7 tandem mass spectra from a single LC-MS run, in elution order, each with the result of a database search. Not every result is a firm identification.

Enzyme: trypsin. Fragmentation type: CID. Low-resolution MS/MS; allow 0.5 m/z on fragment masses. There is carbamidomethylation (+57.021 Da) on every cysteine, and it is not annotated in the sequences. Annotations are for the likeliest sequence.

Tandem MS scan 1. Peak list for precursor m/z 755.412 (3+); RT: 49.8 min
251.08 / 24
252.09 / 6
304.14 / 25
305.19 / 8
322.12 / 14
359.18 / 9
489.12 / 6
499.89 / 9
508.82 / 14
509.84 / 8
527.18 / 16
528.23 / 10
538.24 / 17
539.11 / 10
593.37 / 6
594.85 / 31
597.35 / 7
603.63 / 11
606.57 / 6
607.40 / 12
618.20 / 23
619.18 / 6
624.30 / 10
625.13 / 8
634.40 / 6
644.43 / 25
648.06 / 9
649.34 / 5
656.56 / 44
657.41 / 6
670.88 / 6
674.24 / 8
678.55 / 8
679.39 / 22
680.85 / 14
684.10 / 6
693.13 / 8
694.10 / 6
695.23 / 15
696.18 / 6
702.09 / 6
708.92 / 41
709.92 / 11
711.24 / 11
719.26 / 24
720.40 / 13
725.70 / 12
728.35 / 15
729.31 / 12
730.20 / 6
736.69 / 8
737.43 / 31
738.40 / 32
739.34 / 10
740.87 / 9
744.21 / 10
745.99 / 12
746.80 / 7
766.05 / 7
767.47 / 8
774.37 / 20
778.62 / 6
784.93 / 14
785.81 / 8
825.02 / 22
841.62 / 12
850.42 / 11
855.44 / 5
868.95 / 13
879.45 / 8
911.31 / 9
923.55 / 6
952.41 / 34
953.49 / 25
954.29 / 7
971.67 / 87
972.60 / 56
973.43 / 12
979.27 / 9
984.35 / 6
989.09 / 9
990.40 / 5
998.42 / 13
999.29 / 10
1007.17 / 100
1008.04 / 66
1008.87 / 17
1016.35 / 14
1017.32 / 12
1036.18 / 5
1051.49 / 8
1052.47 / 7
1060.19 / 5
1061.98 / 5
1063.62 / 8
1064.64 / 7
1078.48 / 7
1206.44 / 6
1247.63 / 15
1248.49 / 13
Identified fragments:
359.18	y_3 +PDK
527.18	y_5 +PA
855.44	y_9
952.41	y_10 +P
1051.49	y_11 +V
1247.63	y_13 +PV
624.30	y_13^2
693.13	y_14^2 +H
784.93	y_16^2 +PS
841.62	y_17^2 +L
971.67	y_19^2 +PY
1007.17	y_20^2 +A
1063.62	y_21^2 +L
251.08	b_2 +HL
322.12	b_3 +A
695.23	b_6 +PYL
879.45	b_8 +PS
1016.35	b_9 +H
508.82	b_9^2
656.56	b_12^2 +PVV
868.95	b_17^2
304.14	b_3-H2O
774.37	b_7-H2O
696.18	b_6+i
953.49	y_10+i
1248.49	y_13+i
Assignment: HLAPYLPSHPVVPTGGIPAPDK selected as M+1 - 99%
PTMs: none
Matched intensity: 38%
Residues the ladder does not order: P4-Y5, P7-S8, P10-V11, T14-I17, P18-A19, P20-K22

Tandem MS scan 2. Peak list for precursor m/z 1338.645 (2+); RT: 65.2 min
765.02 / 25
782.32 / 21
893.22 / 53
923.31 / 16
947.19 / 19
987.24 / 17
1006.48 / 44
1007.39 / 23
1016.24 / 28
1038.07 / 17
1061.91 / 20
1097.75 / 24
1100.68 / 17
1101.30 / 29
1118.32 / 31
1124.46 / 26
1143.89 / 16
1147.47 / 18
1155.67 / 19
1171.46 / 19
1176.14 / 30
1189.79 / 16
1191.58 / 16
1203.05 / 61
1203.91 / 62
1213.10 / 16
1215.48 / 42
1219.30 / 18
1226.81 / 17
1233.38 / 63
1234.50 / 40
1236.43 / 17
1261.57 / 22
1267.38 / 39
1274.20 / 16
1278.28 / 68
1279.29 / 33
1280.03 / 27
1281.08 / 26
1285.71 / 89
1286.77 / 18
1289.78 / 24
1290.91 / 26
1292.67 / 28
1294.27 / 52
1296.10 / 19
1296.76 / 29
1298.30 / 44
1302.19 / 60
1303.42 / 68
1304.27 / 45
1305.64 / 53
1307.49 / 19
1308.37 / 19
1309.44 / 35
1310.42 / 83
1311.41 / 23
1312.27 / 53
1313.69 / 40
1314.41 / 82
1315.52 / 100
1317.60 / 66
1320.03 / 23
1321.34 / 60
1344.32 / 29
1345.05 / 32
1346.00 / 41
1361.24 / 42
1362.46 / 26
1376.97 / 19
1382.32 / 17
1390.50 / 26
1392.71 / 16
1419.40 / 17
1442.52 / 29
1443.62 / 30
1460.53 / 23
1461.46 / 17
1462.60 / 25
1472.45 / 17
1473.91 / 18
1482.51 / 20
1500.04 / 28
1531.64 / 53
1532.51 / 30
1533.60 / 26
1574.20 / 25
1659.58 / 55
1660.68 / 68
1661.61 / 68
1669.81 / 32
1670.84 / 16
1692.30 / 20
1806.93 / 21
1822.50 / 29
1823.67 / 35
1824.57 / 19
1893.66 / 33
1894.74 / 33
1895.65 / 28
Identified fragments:
893.22	y_9
1006.48	y_10 +L
1233.38	y_13 +GGI
1361.24	y_14 +Q
1460.53	y_15 +V
1531.64	y_16 +A
1659.58	y_18 +GA
1893.66	y_20 +AY
1203.05	y_25^2
1309.44	y_27^2 +VN
782.32	b_8
1016.24	b_10 +AY
1215.48	b_13 +GAA
1314.41	b_14 +V
1442.52	b_15 +Q
1669.81	b_18 +GGI
1101.30	y_11-H2O
1482.51	b_16-NH3
1007.39	y_10+i
1234.50	y_13+i
1461.46	y_15+i
1532.51	y_16+i
1660.68	y_18+i
1670.84	b_18+i
1894.74	y_20+i
Assignment: GVNPDEAVAYGAAVQGGILSGEGGEETK selected as M+1 - 90%
PTMs: none
Matched intensity: 29%
Residues the ladder does not order: V2-N3, P4-V8, A9-Y10, G11-A12, G16-I18, S20-K28

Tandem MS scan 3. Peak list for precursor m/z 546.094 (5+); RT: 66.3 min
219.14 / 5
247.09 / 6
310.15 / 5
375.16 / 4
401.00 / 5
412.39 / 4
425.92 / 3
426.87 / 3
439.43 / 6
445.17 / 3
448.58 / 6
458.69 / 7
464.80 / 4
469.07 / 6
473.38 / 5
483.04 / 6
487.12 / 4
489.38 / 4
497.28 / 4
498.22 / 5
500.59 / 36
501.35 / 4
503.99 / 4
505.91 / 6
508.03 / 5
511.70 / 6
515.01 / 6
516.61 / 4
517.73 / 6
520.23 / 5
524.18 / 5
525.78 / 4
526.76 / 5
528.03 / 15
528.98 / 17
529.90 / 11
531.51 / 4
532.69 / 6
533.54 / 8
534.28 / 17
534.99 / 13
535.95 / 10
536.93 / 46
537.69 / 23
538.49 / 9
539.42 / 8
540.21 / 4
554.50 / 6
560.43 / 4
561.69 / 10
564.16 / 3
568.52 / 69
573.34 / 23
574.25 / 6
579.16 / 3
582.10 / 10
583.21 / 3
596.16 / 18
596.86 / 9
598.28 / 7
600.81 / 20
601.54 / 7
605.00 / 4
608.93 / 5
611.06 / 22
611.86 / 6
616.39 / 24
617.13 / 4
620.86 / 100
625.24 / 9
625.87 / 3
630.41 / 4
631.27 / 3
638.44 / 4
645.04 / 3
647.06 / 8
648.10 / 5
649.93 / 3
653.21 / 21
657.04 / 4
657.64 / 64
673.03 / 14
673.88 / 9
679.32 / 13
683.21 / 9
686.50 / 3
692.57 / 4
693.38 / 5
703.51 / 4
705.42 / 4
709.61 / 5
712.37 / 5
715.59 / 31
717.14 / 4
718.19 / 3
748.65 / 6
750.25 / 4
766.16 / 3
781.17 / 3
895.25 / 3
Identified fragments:
573.34	y_15^3
611.06	y_16^3 +I
683.21	y_18^3 +SE
715.59	y_19^3 +P
247.09	b_2 +VF
679.32	b_6
Assignment: VFVHVPSEISAHEVEEIGVEHLLR selected as M+1 - 80%

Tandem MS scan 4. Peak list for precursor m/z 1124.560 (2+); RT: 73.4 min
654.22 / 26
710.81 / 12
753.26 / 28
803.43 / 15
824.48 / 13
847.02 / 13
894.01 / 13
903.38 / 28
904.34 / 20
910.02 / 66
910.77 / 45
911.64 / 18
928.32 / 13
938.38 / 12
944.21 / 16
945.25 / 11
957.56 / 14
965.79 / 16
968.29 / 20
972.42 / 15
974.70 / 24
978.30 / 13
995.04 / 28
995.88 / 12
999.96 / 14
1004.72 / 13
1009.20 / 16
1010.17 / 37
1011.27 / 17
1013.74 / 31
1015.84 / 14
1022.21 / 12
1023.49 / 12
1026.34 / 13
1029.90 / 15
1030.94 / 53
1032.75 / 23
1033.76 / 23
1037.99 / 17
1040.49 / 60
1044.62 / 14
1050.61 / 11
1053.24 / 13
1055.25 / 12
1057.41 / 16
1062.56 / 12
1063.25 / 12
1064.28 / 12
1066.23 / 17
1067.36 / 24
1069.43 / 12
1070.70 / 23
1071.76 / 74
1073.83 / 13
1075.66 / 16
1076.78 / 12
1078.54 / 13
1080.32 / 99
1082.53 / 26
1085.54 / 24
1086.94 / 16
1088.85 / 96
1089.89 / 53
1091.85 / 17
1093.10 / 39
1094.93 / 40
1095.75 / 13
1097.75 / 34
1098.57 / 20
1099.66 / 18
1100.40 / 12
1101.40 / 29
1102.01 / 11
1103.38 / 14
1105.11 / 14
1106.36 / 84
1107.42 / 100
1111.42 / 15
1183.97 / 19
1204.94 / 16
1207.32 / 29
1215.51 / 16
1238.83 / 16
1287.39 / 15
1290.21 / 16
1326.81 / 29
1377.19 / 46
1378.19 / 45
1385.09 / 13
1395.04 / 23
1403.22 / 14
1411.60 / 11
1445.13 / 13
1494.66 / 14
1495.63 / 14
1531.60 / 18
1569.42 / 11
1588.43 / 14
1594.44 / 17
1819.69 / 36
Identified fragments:
654.22	y_6
753.26	y_7 +V
910.02	y_17^2
1040.49	y_19^2 +PY
1088.85	y_20^2 +P
1026.34	b_10
1494.66	b_14
1495.63	b_14+i
Assignment: APPYPGQDSLQQVIVFGDMGK selected as M+1 - 25% / M[Oxidation]GDIRPLTGSNGEIRKNCGR selected as M+1 - 20%
Different peptides fit this precursor.

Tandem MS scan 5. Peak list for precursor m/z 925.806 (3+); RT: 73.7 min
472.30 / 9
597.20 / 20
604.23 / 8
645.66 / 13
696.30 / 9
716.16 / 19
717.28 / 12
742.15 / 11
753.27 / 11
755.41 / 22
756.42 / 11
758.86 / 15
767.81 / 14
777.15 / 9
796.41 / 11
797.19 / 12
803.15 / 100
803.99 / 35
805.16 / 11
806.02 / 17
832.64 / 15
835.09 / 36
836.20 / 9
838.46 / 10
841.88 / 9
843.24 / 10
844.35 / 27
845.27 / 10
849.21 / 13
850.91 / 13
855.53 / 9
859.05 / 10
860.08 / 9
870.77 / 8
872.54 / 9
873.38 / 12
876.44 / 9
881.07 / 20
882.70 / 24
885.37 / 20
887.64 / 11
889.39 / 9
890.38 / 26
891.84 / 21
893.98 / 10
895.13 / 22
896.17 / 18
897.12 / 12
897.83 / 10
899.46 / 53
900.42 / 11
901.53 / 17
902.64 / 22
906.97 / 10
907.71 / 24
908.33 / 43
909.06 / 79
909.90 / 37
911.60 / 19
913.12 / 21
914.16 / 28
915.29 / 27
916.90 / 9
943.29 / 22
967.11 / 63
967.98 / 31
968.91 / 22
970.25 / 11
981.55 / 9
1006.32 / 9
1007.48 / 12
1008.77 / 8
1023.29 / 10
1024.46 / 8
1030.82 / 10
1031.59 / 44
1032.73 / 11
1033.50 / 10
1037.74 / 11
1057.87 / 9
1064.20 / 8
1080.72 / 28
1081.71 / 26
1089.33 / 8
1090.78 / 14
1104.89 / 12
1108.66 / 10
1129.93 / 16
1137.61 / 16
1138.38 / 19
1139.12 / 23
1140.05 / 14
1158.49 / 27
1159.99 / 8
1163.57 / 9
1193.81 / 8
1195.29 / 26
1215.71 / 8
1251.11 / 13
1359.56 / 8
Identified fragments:
844.35	y_7
967.11	y_16^2
1080.72	y_18^2 +VK
1138.38	y_19^2 +D
850.91	b_15^2
1215.71	b_21^2
1251.11	b_22^2 or y_21^2
845.27	y_7+i
Assignment: SSVLLDVKPWDDETDMVKLEEAVR selected as M+1 - 99%
PTMs: none
Matched intensity: 10%
Residues the ladder does not order: S1-L5, V7-K8, P9-D15, M16-V17, K18-E21, A22-R24

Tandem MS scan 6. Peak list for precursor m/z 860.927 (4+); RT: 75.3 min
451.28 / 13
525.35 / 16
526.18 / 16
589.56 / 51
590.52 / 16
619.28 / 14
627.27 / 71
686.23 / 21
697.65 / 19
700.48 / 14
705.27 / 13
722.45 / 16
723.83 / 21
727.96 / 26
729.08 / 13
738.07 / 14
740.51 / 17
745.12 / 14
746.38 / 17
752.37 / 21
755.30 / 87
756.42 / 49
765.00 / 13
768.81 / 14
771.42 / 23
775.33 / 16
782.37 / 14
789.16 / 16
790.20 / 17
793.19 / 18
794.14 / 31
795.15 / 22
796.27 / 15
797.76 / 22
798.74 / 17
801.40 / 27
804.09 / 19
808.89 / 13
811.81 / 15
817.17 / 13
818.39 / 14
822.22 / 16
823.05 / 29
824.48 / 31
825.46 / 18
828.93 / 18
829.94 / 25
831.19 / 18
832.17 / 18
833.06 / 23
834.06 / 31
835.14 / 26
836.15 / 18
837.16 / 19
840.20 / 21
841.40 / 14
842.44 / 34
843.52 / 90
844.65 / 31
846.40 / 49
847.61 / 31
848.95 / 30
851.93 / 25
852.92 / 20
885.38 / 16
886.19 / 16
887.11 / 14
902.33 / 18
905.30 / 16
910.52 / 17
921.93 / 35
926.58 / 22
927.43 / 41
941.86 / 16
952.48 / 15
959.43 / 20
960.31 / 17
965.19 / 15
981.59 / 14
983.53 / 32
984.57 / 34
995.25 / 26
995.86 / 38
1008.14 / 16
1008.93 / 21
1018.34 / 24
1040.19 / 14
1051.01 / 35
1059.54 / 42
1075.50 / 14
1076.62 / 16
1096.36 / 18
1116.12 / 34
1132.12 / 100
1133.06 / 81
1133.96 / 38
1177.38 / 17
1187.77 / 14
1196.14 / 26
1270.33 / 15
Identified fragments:
755.30	y_6
833.06	y_15^2
983.53	y_18^2 +IGM
1040.19	y_19^2 +L
1132.12	y_21^2 +PS
1196.14	y_22^2 +Q
902.33	b_7
589.56	b_9^2 +FQ
738.07	b_12^2 +PSL
756.42	y_6+i
Assignment: FRCPEVLFQPSLIGMEAAGIHETTYNSIMK selected as M+1 - 55% / FRCPEVLFQPSIIGMEAAGIHETTYNSIMK selected as M+1 - 25%
These differ only by I and L, which have the same mass.

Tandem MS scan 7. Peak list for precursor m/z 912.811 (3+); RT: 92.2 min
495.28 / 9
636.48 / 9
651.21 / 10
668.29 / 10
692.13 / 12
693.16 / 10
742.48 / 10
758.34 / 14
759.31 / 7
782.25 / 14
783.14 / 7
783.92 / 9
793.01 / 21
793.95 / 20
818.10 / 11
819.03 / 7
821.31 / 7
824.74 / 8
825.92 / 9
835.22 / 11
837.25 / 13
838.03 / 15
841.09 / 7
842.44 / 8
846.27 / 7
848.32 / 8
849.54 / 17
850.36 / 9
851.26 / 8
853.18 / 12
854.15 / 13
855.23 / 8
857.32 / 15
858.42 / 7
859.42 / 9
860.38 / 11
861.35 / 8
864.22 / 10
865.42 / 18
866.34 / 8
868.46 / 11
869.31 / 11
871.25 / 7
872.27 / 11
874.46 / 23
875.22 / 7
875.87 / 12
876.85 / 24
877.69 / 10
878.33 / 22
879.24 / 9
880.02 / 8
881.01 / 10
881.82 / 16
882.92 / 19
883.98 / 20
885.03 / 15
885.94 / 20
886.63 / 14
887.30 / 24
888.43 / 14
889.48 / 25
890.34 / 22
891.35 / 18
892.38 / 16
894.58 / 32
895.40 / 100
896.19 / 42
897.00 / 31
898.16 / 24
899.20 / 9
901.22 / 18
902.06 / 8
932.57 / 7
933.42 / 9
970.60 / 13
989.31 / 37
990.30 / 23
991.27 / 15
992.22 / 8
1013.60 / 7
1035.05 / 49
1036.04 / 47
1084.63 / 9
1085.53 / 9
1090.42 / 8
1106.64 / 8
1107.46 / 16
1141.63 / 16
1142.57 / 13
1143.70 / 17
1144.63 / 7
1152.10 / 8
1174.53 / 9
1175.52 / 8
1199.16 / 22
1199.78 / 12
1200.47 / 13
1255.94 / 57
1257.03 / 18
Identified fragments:
989.31	y_9
1090.42	y_10 +T
895.40	y_16^2
970.60	y_17^2 +E[Cation:Na]
1035.05	y_18^2 +E
1084.63	y_19^2 +V
1141.63	y_20^2 +N
1199.16	y_21^2 +D
1255.94	y_22^2 +I
1174.53	b_10
742.48	b_13^2 +PIV
874.46	b_15^2 or y_8-H2O
990.30	y_9+i
1175.52	b_10+i
Assignment: LLIDNVEELLPIVYTPTVGEACQK with a sodium ion in place of a proton (+21.982 Da); the site is not settled - 90%